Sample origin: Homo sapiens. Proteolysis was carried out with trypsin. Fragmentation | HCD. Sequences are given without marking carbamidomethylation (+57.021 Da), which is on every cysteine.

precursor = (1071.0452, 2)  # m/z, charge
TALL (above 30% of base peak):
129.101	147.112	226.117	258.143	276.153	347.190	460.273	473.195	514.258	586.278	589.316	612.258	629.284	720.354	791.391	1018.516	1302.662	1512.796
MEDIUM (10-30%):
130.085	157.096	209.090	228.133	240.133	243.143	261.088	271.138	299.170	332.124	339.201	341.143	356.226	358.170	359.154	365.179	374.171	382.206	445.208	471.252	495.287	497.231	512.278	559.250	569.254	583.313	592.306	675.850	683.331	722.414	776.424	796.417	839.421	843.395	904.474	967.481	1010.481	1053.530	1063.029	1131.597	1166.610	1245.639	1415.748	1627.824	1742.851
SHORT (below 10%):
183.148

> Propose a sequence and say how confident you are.
[+43.0058]-LNKDDPIGNINLAMEIAEK
Estimated confidence: firm

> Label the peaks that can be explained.
129.101 [a1], 130.085 [y1-17], 147.112 [y1], 157.096 [b1], 228.133 [internal NI], 243.143 [a2], 258.143 [y2-18], 261.088 [internal ME], 271.138 [b2], 276.153 [y2], 299.170 [internal NLA], 332.124 [internal AME], 347.190 [y3], 358.170 [internal NKD], 359.154 [internal KDD], 374.171 [internal MEI], 382.206 [b3-17], 445.208 [internal LAME], 460.273 [y4], 473.195 [internal NKDD], 495.287 [internal PIGNI], 497.231 [b4-17], 514.258 [b4], 589.316 [y5], 612.258 [b5-17], 629.284 [b5], 675.850 [b12(2+)], 720.354 [y6], 791.391 [y7], 839.421 [b7], 904.474 [y8], 1010.481 [b9], 1018.516 [y9], 1131.597 [y10], 1245.639 [y11], 1302.662 [y12], 1415.748 [y13], 1512.796 [y14], 1627.824 [y15], 1742.851 [y16]

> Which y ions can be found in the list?
y1, y2, y3, y4, y5, y6, y7, y8, y9, y10, y11, y12, y13, y14, y15 and y16.